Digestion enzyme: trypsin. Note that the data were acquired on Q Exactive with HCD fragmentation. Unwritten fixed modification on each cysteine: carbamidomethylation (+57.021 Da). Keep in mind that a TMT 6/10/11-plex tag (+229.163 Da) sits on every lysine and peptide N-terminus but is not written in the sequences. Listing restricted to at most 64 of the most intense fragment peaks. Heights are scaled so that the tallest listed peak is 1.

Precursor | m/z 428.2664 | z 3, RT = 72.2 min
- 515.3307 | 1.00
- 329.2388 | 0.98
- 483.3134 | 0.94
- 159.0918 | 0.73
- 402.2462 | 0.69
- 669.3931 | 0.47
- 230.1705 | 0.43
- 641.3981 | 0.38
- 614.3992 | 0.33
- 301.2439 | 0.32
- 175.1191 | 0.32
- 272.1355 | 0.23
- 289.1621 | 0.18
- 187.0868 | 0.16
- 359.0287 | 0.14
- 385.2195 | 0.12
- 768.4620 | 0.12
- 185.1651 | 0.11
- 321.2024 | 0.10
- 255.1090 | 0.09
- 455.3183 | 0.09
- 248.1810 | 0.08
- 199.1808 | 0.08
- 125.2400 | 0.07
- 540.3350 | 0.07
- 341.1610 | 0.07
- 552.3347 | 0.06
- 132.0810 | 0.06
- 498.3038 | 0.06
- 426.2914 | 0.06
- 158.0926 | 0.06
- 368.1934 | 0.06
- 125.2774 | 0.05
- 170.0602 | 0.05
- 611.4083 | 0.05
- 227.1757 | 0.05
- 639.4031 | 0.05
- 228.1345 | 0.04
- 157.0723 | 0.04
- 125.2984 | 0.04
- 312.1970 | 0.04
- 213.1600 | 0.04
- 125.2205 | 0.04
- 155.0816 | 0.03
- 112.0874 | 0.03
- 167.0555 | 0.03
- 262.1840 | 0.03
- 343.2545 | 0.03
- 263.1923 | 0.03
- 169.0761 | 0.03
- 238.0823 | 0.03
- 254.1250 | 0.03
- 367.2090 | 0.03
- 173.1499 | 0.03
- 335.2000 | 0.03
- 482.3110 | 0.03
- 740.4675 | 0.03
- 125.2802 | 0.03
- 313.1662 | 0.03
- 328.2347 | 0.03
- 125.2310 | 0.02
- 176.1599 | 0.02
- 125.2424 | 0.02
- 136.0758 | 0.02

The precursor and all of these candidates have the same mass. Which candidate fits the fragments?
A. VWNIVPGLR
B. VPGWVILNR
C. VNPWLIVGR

B; VPGWVILNR.

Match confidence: 0.99
Interpreted peaks: 112.09 Imm-R-NH3, 155.08 internal PG, 158.09 y1-NH3, 159.09 Imm-W, 175.12 y1, 185.17 internal VI-CO, 199.18 internal IL-CO, 213.16 internal VI, 227.18 internal IL, 228.13 internal LN, 230.17 tag ion, 272.14 y2-NH3, 289.16 y2, 301.24 a1, 329.24 b1, 341.16 internal PGW, 385.22 y3-NH3, 402.25 y3, 426.29 b2, 455.32 a3, 483.31 b3, 498.30 y4-NH3, 515.33 y4, 614.40 y5, 641.40 a4, 669.39 b4, 740.47 a5, 768.46 b5